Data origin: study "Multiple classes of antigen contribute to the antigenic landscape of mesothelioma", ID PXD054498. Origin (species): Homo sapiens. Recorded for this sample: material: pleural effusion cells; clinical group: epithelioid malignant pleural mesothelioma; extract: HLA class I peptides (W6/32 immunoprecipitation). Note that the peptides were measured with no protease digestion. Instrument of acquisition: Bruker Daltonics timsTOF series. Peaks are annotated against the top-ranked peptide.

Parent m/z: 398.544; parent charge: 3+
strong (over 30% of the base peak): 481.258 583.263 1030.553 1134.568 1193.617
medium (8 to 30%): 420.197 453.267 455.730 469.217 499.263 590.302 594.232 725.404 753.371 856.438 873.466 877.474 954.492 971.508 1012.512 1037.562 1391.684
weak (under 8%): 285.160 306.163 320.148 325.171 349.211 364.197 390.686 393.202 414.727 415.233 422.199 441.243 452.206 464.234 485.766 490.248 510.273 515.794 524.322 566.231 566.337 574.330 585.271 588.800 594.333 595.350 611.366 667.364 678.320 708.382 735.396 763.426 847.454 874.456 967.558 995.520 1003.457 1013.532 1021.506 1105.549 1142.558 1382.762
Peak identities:
285.160  b2
420.197  b7-17^2
452.206  y3-17
469.217  y3
481.258  b4-17
566.231  y4-17
583.263  y4
594.333  b5-17
611.366  b5
708.382  b6-17
725.404  b6
753.371  y6
856.438  b7
995.520  b8-17
1012.512  b8
1013.532  b8+i
1037.562  y8
1193.617  p
Candidate: RQRGINMRY
Match probability: 99%
Modifications: none
Formula: C49H84N20O13S
Calculated monoisotopic mass: 1192.6247 Da
Matched intensity: 42%
Source protein: Clustered mitochondria protein homolog (CLUH, O75153)
Position in protein: 780-788
Protein's organism: Homo sapiens
Order taken from the database: G4-I5